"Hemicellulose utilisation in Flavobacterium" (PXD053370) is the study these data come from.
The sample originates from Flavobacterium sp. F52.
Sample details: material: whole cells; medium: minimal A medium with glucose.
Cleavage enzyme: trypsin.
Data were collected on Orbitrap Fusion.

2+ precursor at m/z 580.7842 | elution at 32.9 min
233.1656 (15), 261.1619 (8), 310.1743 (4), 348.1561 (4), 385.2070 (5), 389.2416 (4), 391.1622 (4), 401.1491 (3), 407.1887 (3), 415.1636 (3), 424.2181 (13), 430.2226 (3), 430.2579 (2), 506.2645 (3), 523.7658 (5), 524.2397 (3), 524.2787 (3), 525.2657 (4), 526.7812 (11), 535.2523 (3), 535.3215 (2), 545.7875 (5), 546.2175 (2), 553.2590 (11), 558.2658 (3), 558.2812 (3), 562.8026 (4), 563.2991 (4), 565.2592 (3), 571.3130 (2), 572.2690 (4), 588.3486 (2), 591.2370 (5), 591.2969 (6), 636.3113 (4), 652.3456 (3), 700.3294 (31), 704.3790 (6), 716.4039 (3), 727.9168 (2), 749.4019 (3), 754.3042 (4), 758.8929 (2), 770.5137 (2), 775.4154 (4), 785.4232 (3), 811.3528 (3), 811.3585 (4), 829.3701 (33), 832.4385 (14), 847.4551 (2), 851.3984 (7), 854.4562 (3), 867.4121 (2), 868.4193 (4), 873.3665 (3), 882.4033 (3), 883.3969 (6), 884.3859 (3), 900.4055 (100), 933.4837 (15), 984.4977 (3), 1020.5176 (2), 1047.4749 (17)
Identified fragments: y2 310.1743, y3 424.2181, y4 553.2590, y5 700.3294, y6 829.3701, y7 900.4055, y8 1047.4749, y8++ 524.2397, b2 261.1619, b7 851.3984, y3-NH3 407.1887, y4-H2O 535.2523, y6-H2O 811.3585, y7-H2O 882.4033, a2 233.1656, precursor-NH3++ 572.2690, int. FAE 348.1561, int. FEN 391.1622
Candidates, best first:
1. LFAEFENYK (99%)
Modified residues: none | Elemental formula: C56H77N11O16 | Calculated monoisotopic mass: 1159.5550 Da | Observed mass: 1159.554 Da | Residues whose order the peaks leave open: Y8-K9